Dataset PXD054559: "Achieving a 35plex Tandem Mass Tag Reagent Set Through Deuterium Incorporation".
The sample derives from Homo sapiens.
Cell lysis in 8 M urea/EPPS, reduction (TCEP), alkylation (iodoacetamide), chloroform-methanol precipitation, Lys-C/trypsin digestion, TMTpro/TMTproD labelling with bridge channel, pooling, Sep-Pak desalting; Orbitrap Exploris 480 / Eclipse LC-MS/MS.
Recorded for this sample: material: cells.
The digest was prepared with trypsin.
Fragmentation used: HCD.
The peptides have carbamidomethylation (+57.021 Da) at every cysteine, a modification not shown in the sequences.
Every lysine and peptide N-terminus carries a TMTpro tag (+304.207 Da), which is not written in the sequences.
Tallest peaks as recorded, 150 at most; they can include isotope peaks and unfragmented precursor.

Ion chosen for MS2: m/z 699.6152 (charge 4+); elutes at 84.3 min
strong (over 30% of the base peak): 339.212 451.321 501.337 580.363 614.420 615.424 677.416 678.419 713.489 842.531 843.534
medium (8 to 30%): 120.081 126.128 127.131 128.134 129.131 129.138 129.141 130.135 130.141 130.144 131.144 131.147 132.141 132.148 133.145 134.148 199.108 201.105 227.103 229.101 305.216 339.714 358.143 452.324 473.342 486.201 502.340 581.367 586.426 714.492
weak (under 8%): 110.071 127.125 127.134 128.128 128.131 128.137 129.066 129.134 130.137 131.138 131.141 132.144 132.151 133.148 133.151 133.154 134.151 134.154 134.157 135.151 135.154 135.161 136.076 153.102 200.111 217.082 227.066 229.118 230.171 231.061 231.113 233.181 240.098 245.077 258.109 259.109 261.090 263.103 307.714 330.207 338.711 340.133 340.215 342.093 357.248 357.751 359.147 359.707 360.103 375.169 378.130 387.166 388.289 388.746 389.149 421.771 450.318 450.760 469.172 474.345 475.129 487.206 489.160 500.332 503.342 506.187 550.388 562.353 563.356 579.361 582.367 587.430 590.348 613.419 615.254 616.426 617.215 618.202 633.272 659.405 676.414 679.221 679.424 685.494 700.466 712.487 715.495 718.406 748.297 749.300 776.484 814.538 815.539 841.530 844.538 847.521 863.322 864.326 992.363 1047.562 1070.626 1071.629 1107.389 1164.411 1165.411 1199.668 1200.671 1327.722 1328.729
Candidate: PVIVEPMEQFDDEDGLPEK
Reliability: 0.99
Modifications: only the fixed ones; Elemental formula: C112[13C]14H197N23[15N]4O41S; Bonds covered: 11 of 18; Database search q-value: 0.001; Organism: Homo sapiens; Order not shown by the fragments: P1-V2, P6-M7, F10-D14, G15-L16
Fragment matches:
immonium F 120.08
tag reporter 126.13
tag reporter 127.13
tag reporter 127.13
tag reporter 127.13
tag reporter 128.13
tag reporter 128.13
tag reporter 128.13
tag reporter 128.14
tag reporter 129.13
tag reporter 129.13
tag reporter 129.14
tag reporter 129.14
tag reporter 130.14
tag reporter 130.14
tag reporter 130.14
tag reporter 130.14
tag reporter 131.14
tag reporter 131.14
tag reporter 131.14
tag reporter 131.15
tag reporter 132.14
tag reporter 132.14
tag reporter 132.15
tag reporter 132.15
tag reporter 133.15
tag reporter 133.15
tag reporter 133.15
tag reporter 133.15
tag reporter 134.15
tag reporter 134.15
tag reporter 134.15
tag reporter 134.16
tag reporter 135.15
tag reporter 135.15
tag reporter 135.16
internal-EP-CO 199.11
internal-EP-CO isotope 200.11
internal-PM-CO 201.11
internal-DE-CO 217.08
internal-DE-H2O 227.07
internal-EP 227.10
internal-PM 229.10
internal-VE 229.12
internal-DD 231.06
internal-EQ-H2O 240.10
internal-DE 245.08
internal-EQ 258.11
internal-ME 261.09
internal-FD 263.10
intact tag 305.22
y3-H2O++ 330.21
y3++ 339.21
y3++ isotope 339.71
internal-EPM-H2O 340.13
y3++ 2nd isotope 340.22
internal-DDE-H2O 342.09
internal-EPM 358.14
internal-EPM isotope 359.15
internal-DDE 360.10
internal-FDD 378.13
internal-MEQ 389.15
y1+ 451.32
y1+ isotope 452.32
a2+ 473.34
a2+ isotope 474.35
internal-DDED 475.13
internal-PMEQ 486.20
internal-PMEQ isotope 487.21
b2+ 501.34
b2+ isotope 502.34
b2+ 2nd isotope 503.34
internal-QFDD 506.19
y2-H2O+ 562.35
y2-H2O+ isotope 563.36
y2+ 580.36
y2+ isotope 581.37
y2+ 2nd isotope 582.37
a3+ 586.43
a3+ isotope 587.43
b3+ 614.42
b3+ isotope 615.42
b3+ 2nd isotope 616.43
internal-PMEQF 633.27
y3-H2O+ 659.41
y3+ 677.42
y3+ isotope 678.42
y3+ 2nd isotope 679.42
a4+ 685.49
b4+ 713.49
b4+ isotope 714.49
b4+ 2nd isotope 715.50
internal-PMEQFD 748.30
internal-PMEQFD isotope 749.30
a5+ 814.54
a5+ isotope 815.54
b5+ 842.53
b5+ isotope 843.53
b5+ 2nd isotope 844.54
y5+ 847.52
b7+ 1070.63
b7+ isotope 1071.63
b8+ 1199.67
b8+ isotope 1200.67
b9+ 1327.72
b9+ isotope 1328.73